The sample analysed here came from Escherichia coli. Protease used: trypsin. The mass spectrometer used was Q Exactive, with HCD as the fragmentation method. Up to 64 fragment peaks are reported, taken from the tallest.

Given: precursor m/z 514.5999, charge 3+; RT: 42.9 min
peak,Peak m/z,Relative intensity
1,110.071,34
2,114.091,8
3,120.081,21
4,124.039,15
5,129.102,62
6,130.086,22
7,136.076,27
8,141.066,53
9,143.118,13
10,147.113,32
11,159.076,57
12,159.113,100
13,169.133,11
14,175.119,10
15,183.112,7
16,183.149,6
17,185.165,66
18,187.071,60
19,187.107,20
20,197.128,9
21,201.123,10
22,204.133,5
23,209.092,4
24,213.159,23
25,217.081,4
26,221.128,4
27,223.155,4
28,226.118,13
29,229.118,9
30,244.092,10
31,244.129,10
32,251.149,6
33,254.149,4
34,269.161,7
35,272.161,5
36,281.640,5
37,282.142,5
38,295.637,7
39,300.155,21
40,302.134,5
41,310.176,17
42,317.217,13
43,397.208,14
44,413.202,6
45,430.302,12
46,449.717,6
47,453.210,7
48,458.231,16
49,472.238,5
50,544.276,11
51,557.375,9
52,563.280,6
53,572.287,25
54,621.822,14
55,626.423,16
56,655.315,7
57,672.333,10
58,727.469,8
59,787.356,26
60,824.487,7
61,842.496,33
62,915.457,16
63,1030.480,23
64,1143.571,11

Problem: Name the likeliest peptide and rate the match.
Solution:
1. GELVLDKDQFSYK - 99%

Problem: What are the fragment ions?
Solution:
| m/z | ion |
|---|---|
| 120.081 | imm F |
| 129.102 | y1-18 |
| 130.086 | y1-17 |
| 136.076 | imm Y |
| 147.113 | y1 |
| 159.076 | a2 |
| 185.165 | int(LV-28) |
| 187.071 | b2 |
| 201.123 | int(LD-28) |
| 213.159 | int(LV) |
| 229.118 | int(LD) |
| 244.092 | int(DQ) |
| 244.129 | int(DK) |
| 272.161 | a3 |
| 282.142 | b3-18 |
| 300.155 | b3 |
| 310.176 | y2 |
| 397.208 | y3 |
| 449.717 | y7-17(2+) |
| 458.231 | y7(2+) |
| 472.238 | int(LDKD) |
| 544.276 | y4 |
| 563.280 | y9-18(2+) |
| 572.287 | y9(2+) |
| 621.822 | y10(2+) |
| 655.315 | y5-17 |
| 672.333 | y5 |
| 787.356 | y6 |
| 915.457 | y7 |
| 1030.480 | y8 |
| 1143.571 | y9 |
Likely also present: SVDTPVIGLK, charge 2, m/z 514.80; its peaks: b2 187.107, b3 302.134, y3 317.217, y4 430.302, y6 626.423, y7 727.469, y8 842.496